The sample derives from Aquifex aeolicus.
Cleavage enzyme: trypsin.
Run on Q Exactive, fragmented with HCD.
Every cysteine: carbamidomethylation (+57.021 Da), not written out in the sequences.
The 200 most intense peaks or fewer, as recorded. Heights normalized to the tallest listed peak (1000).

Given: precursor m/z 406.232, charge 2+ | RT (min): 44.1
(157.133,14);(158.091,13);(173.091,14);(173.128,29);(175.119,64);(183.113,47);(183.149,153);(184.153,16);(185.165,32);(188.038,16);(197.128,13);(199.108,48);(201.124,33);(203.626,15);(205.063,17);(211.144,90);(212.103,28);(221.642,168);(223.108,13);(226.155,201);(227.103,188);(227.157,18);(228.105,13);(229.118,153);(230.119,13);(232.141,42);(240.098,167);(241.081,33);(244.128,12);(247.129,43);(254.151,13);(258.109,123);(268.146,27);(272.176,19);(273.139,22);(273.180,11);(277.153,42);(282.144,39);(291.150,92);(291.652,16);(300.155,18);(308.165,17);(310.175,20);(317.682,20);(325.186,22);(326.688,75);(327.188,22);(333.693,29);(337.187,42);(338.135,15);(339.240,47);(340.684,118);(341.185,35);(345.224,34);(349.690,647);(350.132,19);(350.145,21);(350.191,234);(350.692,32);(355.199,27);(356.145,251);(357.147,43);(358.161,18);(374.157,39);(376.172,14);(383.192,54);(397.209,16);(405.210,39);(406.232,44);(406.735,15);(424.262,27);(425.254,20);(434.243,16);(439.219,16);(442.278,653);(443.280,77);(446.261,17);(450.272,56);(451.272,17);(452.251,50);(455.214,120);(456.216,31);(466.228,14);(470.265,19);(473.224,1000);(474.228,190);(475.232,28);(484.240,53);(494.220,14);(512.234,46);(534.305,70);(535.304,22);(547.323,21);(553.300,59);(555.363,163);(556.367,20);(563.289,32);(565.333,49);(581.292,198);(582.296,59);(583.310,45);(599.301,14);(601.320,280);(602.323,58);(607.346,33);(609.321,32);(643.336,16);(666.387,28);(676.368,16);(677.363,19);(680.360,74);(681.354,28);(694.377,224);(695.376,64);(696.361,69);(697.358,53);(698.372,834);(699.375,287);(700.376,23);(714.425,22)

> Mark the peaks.
183.149 [a2] | 184.153 [a2+i] | 199.108 [int. PE-28] | 211.144 [b2] | 226.155 [int. PK] | 227.103 [int. PE] | 227.157 [int. PK+i] | 228.105 [int. PE+i] | 229.118 [y2-18] | 230.119 [y2-18+i] | 247.129 [y2] | 337.187 [int. KPE-18] | 338.135 [int. PEE-18] | 339.240 [b3] | 340.684 [y6-18^2] | 341.185 [y6-18^2+i] | 349.690 [y6^2] | 350.191 [y6^2+i] | 350.692 [y6^2+2i] | 355.199 [int. KPE] | 356.145 [int. PEE] | 357.147 [int. PEE+i] | 358.161 [y3-18] | 376.172 [y3] | 406.232 [precursor^2] | 406.735 [precursor^2+i] | 452.251 [int. PKPE] | 455.214 [y4-18] | 456.216 [y4-18+i] | 473.224 [y4] | 474.228 [y4+i] | 475.232 [y4+2i] | 484.240 [int. KPEE] | 547.323 [b5-18] | 565.333 [b5] | 581.292 [int. PKPEE] | 582.296 [int. PKPEE+i] | 583.310 [y5-18] | 601.320 [y5] | 602.323 [y5+i] | 666.387 [a6] | 676.368 [b6-18] | 680.360 [y6-18] | 694.377 [b6] | 695.376 [b6+i] | 698.372 [y6] | 699.375 [y6+i] | 700.376 [y6+2i]

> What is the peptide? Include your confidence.
1. LPKPEEV (confidence 0.99)

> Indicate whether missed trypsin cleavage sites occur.
Missed cleavages: none.

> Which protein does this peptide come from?
NADH-quinone oxidoreductase subunit I 2 (nuoI2, O67386), residues 202 to 208.